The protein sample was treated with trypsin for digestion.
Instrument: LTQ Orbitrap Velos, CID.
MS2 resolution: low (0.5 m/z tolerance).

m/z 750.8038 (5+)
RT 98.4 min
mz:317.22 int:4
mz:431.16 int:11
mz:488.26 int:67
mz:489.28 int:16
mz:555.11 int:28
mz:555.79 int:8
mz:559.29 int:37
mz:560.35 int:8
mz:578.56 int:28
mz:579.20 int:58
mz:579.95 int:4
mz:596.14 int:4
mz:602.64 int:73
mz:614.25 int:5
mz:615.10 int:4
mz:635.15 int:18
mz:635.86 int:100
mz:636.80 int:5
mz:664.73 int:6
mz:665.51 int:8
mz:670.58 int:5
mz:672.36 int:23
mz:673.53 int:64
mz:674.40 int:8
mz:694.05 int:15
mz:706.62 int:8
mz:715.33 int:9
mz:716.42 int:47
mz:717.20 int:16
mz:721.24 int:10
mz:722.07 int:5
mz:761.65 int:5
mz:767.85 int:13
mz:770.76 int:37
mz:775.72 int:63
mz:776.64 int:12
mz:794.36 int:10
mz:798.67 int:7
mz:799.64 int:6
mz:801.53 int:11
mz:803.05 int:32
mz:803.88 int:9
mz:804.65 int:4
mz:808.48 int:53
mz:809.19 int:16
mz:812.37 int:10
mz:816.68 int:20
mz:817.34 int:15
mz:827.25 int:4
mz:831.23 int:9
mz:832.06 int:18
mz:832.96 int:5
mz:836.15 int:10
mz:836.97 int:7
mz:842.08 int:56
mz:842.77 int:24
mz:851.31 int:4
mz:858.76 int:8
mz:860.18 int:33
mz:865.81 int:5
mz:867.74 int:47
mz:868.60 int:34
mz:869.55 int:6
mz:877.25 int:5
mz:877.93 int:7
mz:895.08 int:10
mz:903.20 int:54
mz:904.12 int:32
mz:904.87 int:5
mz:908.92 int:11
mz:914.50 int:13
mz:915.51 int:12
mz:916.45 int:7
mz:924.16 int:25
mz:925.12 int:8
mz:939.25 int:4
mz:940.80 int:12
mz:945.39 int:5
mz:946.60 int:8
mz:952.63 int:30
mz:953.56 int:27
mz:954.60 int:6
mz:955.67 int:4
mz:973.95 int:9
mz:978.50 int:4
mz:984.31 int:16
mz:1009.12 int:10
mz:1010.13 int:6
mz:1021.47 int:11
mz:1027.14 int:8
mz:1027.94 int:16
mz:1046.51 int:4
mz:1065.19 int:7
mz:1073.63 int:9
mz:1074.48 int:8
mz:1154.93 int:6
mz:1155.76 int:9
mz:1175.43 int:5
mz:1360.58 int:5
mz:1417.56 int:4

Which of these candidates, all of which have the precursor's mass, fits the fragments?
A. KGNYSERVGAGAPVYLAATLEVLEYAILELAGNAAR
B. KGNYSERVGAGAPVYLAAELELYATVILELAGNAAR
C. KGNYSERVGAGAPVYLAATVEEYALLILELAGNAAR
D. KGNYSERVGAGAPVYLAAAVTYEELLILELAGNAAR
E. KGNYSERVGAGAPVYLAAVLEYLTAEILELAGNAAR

E, i.e. KGNYSERVGAGAPVYLAAVLEYLTAEILELAGNAAR. Count of matched b and y ions: 30 for A, 26 for B, 28 for C, 25 for D and 38 for E.

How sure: secure, 99%
Peak identities: 602.64 (b18+++), 488.26 (y5), 775.72 (b15++), 842.08 (b24+++), 903.20 (b18++), 808.48 (b23+++), 867.74 (b17++ or y16++), 716.42 (b21+++), 770.76 (b22+++), 559.29 (y6), 803.05 (y15++), 952.63 (b19++), 924.16 (y17++), 672.36 (y7), 832.06 (b16++), 489.28 (y5 isotope), 817.34 (b7-H2O), 694.05 (b14++), 914.50 (y9), 431.16 (y4), 801.53 (y8), 1009.12 (y19++ or b20++), 973.95 (y18++), 1073.63 (b21++), 1027.14 (b29+++), 317.22 (y3)